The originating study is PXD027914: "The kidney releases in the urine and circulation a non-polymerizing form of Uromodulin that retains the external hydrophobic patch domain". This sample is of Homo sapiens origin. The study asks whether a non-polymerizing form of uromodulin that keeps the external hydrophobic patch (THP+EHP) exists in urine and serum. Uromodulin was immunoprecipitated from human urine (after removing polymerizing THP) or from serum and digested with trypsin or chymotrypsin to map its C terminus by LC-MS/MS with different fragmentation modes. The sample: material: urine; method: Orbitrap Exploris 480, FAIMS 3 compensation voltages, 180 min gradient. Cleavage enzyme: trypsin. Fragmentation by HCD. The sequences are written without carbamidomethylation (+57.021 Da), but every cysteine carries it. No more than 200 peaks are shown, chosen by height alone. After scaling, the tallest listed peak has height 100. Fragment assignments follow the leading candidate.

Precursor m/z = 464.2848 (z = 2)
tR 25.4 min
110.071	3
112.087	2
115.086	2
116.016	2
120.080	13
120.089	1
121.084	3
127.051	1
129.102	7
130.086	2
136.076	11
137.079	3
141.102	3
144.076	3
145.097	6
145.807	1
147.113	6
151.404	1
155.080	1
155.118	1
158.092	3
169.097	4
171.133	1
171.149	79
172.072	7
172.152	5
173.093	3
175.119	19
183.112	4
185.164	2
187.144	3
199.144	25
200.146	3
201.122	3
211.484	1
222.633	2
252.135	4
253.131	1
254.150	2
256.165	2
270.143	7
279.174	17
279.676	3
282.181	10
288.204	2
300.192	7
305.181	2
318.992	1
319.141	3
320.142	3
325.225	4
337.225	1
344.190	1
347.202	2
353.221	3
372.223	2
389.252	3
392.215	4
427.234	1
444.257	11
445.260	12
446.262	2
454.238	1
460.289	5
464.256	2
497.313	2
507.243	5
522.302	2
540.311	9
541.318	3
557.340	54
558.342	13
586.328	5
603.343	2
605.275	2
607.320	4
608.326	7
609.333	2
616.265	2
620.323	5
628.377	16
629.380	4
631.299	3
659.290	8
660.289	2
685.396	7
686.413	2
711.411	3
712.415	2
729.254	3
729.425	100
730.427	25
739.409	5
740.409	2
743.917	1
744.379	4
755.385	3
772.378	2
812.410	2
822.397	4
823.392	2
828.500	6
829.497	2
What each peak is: imm R-NH3 = 112.087, int AP-CO = 141.102, int TA-CO = 145.097, int TA-H2O = 155.080, y1-NH3 = 158.092, int AP = 169.097, a2 = 171.149, a2 isotope = 172.152, int TA = 173.093, y1 = 175.119, int VT-H2O = 183.112, b2 = 199.144, b2 isotope = 200.146, int VT = 201.122, int TAP-H2O = 252.135, int TAP = 270.143, y5^2 = 279.174, y5^2 isotope = 279.676, b3-H2O = 282.181, y2 = 288.204, b3 = 300.192, b4-H2O = 353.221, y3-NH3 = 372.223, y3 = 389.252, y4 = 460.289, y5-NH3 = 540.311, y5-NH3 isotope = 541.318, y5 = 557.340, y5 isotope = 558.342, y6 = 628.377, y6 isotope = 629.380, y7-H2O = 711.411, y7-H2O isotope = 712.415, y7 = 729.425, y7 isotope = 730.427, y8 = 828.500, y8 isotope = 829.497
Peptide: VVTAPATIR, probability 0.99
Modified residues: none
Theoretical neutral mass: 926.5549 Da
Precursor error: +0.1 ppm
Matched intensity: 68%
Backbone bonds with an ion: 8 of 8
Protein match: Matrix-remodeling-associated protein 5 (MXRA5, Q9NR99)
Location: 2341-2349
Measured neutral mass: 926.555 Da
Residues whose order the peaks leave open: none
Likely co-fragmented peptide: NGFYPATR (2+), giving b2 = 172.072, b3 = 319.141, y3 = 347.202, y4 = 444.257, y5 = 607.320